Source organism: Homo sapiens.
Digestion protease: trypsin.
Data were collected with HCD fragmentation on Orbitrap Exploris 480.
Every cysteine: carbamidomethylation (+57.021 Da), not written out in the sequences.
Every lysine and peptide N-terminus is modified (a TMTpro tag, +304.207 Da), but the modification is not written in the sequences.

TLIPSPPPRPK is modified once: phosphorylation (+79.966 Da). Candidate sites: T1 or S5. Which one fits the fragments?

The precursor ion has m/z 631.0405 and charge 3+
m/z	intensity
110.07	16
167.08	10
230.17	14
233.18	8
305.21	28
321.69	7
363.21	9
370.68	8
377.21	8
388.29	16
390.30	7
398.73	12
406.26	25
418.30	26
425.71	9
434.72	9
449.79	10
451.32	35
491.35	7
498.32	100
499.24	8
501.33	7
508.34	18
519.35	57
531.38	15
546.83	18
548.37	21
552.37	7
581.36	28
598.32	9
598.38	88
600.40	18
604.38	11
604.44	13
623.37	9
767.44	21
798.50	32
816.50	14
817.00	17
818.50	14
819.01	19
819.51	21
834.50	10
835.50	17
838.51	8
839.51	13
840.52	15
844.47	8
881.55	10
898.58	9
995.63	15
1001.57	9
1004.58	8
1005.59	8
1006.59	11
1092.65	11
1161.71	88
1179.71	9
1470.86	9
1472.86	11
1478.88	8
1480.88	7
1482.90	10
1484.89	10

The modification is on S5: TLIPS(+79.97)PPPRPK. Checked against b1+ at 406.26 and b2+ at 519.35: S5 fits, no fit for T1.

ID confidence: 0.99
Ion assignments:
451.32	y1+ +K
548.37	y2+ +P
898.58	y5+ +PPR
449.79	y5++
995.63	y6+ +P
498.32	y6++
406.26	b1+ +T
519.35	b2+ +L
881.55	y5-NH3+
1161.71	y8-H3PO4+
581.36	y8-H3PO4++
501.33	b2-H2O+
798.50	b5-H3PO4+
491.35	a2+
604.44	a3+
598.38	precursor-H3PO4+++
305.21	intact tag